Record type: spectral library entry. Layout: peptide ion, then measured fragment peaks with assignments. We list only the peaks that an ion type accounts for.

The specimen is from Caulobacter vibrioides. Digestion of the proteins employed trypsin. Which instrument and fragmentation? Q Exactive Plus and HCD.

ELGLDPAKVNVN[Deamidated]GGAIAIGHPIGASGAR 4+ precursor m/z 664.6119
-----
186.1237 7.1% "int(VN-CO)"
195.0874 5.7% "int(GH)"
200.1393 3.4% "int(AK)"
201.1228 2.8% "int(LD-CO)"
214.1190 8.1% "int(VN)"
215.1392 66.5% "a2"
225.1235 23.2% "b2-H2O"
229.1182 2.8% "int(LD)"
243.1341 13.8% "b2"
284.1240 5.7% "int(DPA)"
286.1393 20.6% "int(GLD)"
297.1914 21.7% "int(PAK)"
300.1553 15.1% "b3"
301.1134 8.9% "int(N[Deamidated]GGA)"
364.7056 9.2% "y8(2+)"
379.2079 3.0% "int(AIGH)"
395.2284 8.3% "b4-H2O"
396.2613 9.1% "int(PAKV)"
412.2186 3.5% "int(DPAK)"
424.2306 2.8% "y9-H2O(2+)"
433.2388 9.7% "y9(2+)"
461.7457 6.7% "y10(2+)"
510.3029 8.6% "int(PAKVN)"
518.2712 17.2% "y6"
553.8047 17.2% "y12(2+)"
609.3760 10.6% "int(PAKVNV)"
610.3539 14.6% "y13(2+)"
631.3482 5.6% "y7"
654.0284 11.8% "y21(3+)"
674.3799 5.9% "y15(2+)"
702.8882 18.5% "y16(2+)"
710.0580 24.1% "y23(3+)"
710.3924 40.0% "y8-H2O"
711.3790 2.6% "y8-NH3"
728.4052 100.0% "y8"
748.3995 7.3% "y24(3+)"
760.4011 43.3% "y17(2+)"
805.0976 15.9% "y26(3+)"
809.9371 7.6% "y18(2+)"
865.4639 13.7% "y9"
866.9579 12.9% "y19(2+)"
922.4835 38.8% "y10"
1019.5524 7.1% "b10-H2O"
1035.5767 13.0% "y11"
1106.6094 17.1% "y12"
-----
Chance of being right: 99%